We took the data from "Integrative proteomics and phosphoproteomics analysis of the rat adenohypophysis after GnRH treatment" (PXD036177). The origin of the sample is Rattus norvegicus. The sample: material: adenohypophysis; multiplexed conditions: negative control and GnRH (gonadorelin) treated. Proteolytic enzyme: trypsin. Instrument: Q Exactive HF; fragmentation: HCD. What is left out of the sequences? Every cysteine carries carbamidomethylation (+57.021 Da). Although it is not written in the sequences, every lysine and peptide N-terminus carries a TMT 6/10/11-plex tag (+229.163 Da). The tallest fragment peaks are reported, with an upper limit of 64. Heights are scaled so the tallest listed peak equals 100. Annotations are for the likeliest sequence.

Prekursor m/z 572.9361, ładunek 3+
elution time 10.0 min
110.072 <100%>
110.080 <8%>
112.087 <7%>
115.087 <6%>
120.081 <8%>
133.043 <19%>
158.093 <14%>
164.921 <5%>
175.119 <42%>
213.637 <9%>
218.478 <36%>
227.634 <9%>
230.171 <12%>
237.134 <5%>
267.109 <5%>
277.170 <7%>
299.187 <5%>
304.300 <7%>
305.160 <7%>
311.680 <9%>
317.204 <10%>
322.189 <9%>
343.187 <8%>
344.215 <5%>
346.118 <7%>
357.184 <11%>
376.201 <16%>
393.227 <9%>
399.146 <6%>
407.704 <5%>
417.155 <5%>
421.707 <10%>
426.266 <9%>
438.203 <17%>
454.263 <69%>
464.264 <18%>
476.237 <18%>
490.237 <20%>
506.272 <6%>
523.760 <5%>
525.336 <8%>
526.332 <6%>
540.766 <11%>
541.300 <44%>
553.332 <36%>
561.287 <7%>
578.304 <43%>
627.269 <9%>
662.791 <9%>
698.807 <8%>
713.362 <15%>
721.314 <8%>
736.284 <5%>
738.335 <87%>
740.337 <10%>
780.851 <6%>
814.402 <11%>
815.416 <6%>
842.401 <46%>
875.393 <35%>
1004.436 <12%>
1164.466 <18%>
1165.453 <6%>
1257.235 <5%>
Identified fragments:
- imm. H, 110.072
- y6, 738.335
- b2, 454.263
- b5, 842.401
- y5, 578.304
- y1, 175.119
- b3, 553.332
- y7, 875.393
- b6++, 490.237
- imm. C(cam), 133.043
- y4, 464.264
- y9, 1164.466
- y7++, 438.203
- y3-NH3, 376.201
- b4, 713.362
- y1-NH3, 158.093
- cleaved tag, 230.171
- y8, 1004.436
- b4++, 357.184
- b5++, 421.707
- b1, 317.204
- b9++, 662.791
- a2, 426.266
- b8++, 627.269
- y2, 322.189
- b2++, 227.634
- y3, 393.227
- y6-NH3, 721.314
- imm. F, 120.081
- a3, 525.336
- int. CNA, 346.118
- imm. R-NH3, 112.087
- y2-NH3, 305.160
- b3++, 277.170
- y5-NH3, 561.287
- int. CNAA, 417.155
- int. EH, 267.109
- int. HV, 237.134
Assignment: SHVCEHCNAAFR (secure, 99%)
Molecular formula: C68[13C]4H110N23[15N]O21S2 | Calculated monoisotopic mass: 1715.7823 Da | Error: +2.4 ppm | Intensity explained: 75% | Bonds covered: 11 of 11 | Residues the ladder does not order: none